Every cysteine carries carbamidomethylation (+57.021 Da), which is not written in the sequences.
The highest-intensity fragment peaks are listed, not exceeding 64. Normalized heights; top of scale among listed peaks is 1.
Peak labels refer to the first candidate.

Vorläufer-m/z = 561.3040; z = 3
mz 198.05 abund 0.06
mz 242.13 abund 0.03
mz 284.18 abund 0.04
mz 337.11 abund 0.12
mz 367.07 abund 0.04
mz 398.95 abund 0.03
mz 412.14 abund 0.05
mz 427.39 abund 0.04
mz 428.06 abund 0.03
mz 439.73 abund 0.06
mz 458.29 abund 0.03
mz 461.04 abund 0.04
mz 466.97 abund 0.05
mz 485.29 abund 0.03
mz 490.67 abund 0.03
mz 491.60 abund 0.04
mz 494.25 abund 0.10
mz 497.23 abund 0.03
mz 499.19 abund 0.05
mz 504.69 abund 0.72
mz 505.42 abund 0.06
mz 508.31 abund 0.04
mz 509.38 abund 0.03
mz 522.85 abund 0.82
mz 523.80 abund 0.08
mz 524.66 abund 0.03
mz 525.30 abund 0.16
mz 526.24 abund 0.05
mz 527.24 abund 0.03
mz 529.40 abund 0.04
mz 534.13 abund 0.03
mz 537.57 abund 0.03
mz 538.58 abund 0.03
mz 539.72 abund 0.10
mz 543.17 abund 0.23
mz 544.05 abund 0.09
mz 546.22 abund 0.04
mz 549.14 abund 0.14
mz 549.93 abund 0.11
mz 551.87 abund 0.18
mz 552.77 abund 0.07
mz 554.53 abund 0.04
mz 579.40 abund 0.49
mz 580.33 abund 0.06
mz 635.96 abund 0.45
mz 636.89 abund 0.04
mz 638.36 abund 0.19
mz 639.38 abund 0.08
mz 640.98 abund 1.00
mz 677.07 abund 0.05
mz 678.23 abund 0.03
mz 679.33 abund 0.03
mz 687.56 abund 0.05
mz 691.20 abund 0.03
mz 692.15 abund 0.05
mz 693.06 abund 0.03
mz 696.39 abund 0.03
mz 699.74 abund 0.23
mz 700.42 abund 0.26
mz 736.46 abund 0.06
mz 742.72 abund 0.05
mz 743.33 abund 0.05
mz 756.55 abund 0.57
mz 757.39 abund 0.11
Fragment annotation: y9 2+ (494.25), y10 2+ (522.85), y11 2+ (579.40), y12 2+ (635.96), y13 2+ (699.74), y14 2+ (756.55), y14 3+ (504.69), b3 (284.18), b4 (412.14), b5 (525.30), b6 (638.36), b5 13C (526.24), b6 13C (639.38)
Suggested sequence: AVLQLLGNDADGSRPR
Posterior probability: 99%
Also possible: none
Mods: none | Molecular formula: C70H120N24O24 | Calculated mass: 1680.8907 Da | Error: -0.3 ppm | Share of listed intensity explained: 49% | Protein: Uncharacterized protein (CHLRE_14g631100v5, A0A2K3CYQ1) | Residues: 1104-1119 | Observed mass: 1680.890 Da

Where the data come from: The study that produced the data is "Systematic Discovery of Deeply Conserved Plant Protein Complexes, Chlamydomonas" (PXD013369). Sample species: Chlamydomonas reinhardtii. Conditions of this sample: run type: fraction series; strain: UTEX 2337 (cell wall-less); material: whole cells; extract: nuclear extract (CelLytic PN kit); method: size exclusion fractionation (BioSep-SEC-s4000), Orbitrap Fusion; fraction: 14. Enzymatic digestion was performed using trypsin. Fragment m/z values are accurate only to about 0.5.